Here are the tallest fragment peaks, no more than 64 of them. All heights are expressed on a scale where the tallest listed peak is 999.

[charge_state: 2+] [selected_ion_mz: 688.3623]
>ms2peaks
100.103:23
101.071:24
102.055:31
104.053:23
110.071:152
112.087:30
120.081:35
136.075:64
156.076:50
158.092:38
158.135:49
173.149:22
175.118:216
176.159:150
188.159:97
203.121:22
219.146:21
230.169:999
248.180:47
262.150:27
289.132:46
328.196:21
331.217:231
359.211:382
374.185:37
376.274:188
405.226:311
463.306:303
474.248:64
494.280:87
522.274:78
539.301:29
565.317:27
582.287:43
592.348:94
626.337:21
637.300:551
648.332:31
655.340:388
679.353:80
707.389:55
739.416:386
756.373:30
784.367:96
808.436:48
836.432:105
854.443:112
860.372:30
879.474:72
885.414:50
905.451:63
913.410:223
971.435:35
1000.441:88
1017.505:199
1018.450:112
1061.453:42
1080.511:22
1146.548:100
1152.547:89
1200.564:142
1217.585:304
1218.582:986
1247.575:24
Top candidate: [TMT6plex]-EYDFESK[TMT6plex] (high)
Theoretical neutral mass: 1374.7073 Da
Bonds covered: 6 of 6
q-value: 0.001
Protein: Clu domain-containing protein (NEMVEDRAFT_v1g60050, A7RFD0)
Protein positions: 865-871
Protein's organism: Nematostella vectensis
Order taken from the database: none
Matched peaks:
whole tag: 230.169
b3: 637.300
y4: 739.416
b1: 359.211
y2: 463.306
a1: 331.217
b5: 913.410
y6: 1017.505
y1: 376.274
y5: 854.443
y5-H2O: 836.432
b4: 784.367
y3: 592.348
b6: 1000.441
a2: 494.280
precursor-H2O²⁺: 679.353
b2: 522.274
imm(Y): 136.075
a5: 885.414
imm(F): 120.081
imm(E): 102.055
a4: 756.373

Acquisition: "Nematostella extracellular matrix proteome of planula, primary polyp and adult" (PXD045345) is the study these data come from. The biological source of the sample is Nematostella vectensis. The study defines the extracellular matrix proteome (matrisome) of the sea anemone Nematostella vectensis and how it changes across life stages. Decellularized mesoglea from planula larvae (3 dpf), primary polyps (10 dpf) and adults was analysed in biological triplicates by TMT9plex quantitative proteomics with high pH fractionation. Sample details: material: decellularized mesoglea (extracellular matrix). Protein digestion was performed with trypsin. Spectra were acquired on Q Exactive.